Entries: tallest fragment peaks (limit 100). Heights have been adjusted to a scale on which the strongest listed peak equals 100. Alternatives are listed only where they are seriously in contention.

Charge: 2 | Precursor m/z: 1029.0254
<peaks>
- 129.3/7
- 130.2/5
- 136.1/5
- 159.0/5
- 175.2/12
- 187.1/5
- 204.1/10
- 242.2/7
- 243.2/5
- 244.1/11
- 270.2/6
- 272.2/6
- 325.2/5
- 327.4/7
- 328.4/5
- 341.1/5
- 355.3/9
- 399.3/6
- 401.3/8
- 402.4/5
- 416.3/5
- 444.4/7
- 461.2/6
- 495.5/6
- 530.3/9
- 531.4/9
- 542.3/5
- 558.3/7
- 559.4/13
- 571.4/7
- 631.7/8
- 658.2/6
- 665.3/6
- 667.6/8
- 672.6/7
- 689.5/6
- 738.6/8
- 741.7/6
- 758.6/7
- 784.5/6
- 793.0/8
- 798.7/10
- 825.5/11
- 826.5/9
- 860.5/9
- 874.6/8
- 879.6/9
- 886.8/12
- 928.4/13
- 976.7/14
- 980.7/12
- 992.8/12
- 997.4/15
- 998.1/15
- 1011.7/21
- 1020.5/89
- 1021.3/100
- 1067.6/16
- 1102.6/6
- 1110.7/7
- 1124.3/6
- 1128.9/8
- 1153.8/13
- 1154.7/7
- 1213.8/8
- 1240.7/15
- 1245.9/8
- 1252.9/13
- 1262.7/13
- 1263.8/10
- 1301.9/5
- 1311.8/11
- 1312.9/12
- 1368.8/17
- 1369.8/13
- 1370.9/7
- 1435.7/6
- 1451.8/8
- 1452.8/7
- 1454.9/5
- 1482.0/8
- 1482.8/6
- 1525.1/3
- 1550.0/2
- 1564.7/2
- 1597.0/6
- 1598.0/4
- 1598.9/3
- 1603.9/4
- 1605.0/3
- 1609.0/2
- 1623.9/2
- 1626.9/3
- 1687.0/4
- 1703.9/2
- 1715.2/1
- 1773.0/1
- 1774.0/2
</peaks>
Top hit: QGFQDLGASSLQSAHELLR
Conf.: 99%
Modified residues: none | Precursor mass error: +1.2 ppm | Cleavages seen: 12 of 18 | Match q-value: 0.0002 | Observed mass: 2056.036 Da
Peak annotations:
175.2 y1
270.2 y2-H2O
401.3 y3
444.4 b4-NH3
461.2 b4
530.3 y4
558.3 b5-H2O
559.4 b5-NH3
667.6 y5
689.5 b6
738.6 y6
741.7 y14++
825.5 y7
1020.5 precursor-H2O++
1153.8 y10
1154.7 y10 isotope
1240.7 y11
1311.8 y12
1368.8 y13
1369.8 y13 isotope
1482.0 y14
1482.8 y14 isotope
1597.0 y15
1598.0 y15 isotope

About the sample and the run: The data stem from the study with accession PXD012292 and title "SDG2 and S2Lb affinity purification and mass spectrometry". The material is from Arabidopsis thaliana. The protease used was trypsin. Acquisition instrument: Orbitrap Fusion. Expect fragment mass errors of up to 0.5 m/z.